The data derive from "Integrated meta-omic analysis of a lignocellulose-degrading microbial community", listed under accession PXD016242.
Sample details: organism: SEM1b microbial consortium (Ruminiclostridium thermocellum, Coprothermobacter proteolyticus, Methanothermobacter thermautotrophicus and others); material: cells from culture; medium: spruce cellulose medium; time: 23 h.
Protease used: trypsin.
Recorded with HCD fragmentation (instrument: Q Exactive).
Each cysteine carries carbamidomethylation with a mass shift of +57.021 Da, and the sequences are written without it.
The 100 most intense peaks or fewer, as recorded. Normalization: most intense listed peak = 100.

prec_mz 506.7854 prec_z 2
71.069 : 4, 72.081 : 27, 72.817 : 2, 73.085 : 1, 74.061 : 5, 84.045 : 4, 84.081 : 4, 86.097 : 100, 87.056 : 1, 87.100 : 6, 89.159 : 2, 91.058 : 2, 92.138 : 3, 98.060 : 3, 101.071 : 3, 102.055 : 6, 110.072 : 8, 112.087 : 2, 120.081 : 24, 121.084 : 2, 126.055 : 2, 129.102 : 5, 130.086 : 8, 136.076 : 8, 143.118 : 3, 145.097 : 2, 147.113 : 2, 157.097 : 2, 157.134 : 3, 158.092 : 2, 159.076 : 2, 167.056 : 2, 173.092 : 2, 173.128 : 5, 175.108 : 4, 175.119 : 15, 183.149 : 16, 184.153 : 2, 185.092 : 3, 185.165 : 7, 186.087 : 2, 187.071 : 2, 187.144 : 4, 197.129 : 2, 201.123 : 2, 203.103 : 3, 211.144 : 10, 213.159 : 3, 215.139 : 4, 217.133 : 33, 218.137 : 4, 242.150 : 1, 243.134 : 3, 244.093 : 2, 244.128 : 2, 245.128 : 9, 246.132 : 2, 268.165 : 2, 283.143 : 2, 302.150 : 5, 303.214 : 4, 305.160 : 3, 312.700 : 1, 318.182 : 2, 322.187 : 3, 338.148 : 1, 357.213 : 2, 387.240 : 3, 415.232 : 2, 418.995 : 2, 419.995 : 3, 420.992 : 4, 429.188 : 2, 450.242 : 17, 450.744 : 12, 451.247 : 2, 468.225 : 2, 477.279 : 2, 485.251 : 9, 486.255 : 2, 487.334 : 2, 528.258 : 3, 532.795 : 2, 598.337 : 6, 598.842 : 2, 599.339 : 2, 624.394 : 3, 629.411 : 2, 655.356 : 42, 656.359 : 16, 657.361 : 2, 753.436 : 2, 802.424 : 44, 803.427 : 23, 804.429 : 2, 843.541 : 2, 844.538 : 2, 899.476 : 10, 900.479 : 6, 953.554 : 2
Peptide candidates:
#1 LPFGIYFR | almost certain
Modifications: none
Molecular formula: C52H73N11O10
Calculated mass: 1011.5542 Da
Bond coverage: 7 of 7
Protein: Binding-protein-dependent transport systems inner membrane component (Cthe_1018, A3DE71)
Location: 71-78
Protein's organism: Acetivibrio thermocellus
Neutral mass: 1011.556 Da
Explained peaks: imm(L/I) at 86.097; imm(L/I) isotope at 87.100; imm(R-NH3) at 112.087; imm(F) at 120.081; imm(F) isotope at 121.084; imm(Y) at 136.076; y1-NH3 at 158.092; y1 at 175.119; a2 at 183.149; a2 isotope at 184.153; b2 at 211.144; internal PF-CO at 217.133; internal PF-CO isotope at 218.137; internal PF at 245.128; internal PF isotope at 246.132; internal PFG at 302.150; y2-NH3 at 305.160; internal FGI at 318.182; y2 at 322.187; a4 at 387.240; b4 at 415.232; y7++ at 450.242; y7++ isotope at 450.744; y7++ 2nd isotope at 451.247; y3-NH3 at 468.225; y3 at 485.251; y3 isotope at 486.255; y4 at 598.337; y4 isotope at 599.339; y5 at 655.356; y5 isotope at 656.359; y5 2nd isotope at 657.361; y6 at 802.424; y6 isotope at 803.427; y6 2nd isotope at 804.429; y7 at 899.476; y7 isotope at 900.479